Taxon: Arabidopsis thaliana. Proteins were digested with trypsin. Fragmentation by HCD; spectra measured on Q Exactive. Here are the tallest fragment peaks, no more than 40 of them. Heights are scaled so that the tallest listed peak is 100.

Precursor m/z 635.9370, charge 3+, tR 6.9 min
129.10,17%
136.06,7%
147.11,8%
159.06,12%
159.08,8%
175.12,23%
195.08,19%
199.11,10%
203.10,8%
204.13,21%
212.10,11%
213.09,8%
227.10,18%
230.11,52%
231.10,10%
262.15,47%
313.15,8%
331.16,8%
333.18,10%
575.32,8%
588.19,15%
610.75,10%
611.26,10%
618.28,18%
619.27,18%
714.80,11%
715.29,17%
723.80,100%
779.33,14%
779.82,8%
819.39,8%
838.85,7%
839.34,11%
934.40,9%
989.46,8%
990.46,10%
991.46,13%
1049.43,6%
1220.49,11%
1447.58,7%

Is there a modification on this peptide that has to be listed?
None.

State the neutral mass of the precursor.
1904.789 Da, the result of (m/z minus 1.00728) times 3.

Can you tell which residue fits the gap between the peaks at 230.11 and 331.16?
Difference 101.05, in line with threonine (T) (residue mass 101.05).

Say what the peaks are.
mz,ion
147.11,y1 +K
204.13,y2 +G
333.18,y3 +E
575.32,y5 +NK
819.39,y7 +ED
934.40,y8 +D
1049.43,y9 +D
1220.49,y11 +GN
610.75,y11^2
723.80,y13^2 +PE
838.85,y15^2 +TE
230.11,b2 +TQ
331.16,b3 +T
129.10,y1-H2O
714.80,y13-H2O^2
715.29,y13-NH3^2
779.82,y14-NH3^2
212.10,b2-H2O
213.09,b2-NH3
313.15,b3-H2O
839.34,b8-H2O
199.11,EP-CO internal
203.10,TE-CO internal
227.10,EP internal
231.10,TE internal
611.26,y11^2+i

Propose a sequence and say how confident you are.
TQTEPEGNDDEDNKEGK
Confidence: firm, 99%

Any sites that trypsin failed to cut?
Yes: after K14 (1 in all).